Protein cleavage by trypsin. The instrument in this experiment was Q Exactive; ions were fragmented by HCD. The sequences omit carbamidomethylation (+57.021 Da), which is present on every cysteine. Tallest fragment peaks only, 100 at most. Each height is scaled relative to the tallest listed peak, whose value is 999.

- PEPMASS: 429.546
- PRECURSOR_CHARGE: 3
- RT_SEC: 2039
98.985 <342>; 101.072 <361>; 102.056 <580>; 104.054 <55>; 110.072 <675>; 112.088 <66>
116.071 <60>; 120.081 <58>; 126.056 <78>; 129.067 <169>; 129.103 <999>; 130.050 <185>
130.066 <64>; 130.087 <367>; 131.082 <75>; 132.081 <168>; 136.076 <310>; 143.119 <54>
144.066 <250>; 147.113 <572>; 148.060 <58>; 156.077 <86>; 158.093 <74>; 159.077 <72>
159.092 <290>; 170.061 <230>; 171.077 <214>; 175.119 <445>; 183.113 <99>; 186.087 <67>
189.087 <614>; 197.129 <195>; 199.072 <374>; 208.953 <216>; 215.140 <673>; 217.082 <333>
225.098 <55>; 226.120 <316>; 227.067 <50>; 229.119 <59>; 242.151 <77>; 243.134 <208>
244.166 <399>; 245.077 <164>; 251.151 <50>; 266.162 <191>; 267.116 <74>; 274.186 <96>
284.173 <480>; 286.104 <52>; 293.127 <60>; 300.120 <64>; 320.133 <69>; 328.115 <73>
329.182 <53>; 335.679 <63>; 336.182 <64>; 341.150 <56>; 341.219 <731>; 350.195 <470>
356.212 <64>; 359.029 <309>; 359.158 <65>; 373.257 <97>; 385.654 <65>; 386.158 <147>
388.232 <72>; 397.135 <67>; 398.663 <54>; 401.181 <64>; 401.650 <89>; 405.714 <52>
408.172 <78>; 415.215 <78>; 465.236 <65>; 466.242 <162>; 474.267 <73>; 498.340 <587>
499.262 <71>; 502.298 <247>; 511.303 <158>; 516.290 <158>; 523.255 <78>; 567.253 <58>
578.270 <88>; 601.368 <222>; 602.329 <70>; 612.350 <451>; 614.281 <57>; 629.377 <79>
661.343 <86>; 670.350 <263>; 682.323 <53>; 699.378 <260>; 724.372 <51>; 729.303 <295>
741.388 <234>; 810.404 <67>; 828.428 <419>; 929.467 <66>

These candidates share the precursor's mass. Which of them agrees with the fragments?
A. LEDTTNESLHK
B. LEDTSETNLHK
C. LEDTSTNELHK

Answer: B (LEDTSETNLHK). b and y ions matched: 6 for A, 9 for B and 7 for C.

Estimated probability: 99%
Matched peaks:
147.113  y1
284.173  y2
511.303  y4
612.350  y5
741.388  y6
828.428  y7
929.467  y8
465.236  y8²⁺
243.134  b2
129.103  y1-H2O
130.087  y1-NH3
266.162  y2-H2O
724.372  y6-NH3
810.404  y7-H2O
405.714  y7-H2O²⁺
578.270  y10-H2O²⁺
215.140  a2
329.182  int(TNL)
466.242  int(TNLH)
102.056  E immonium
110.072  H immonium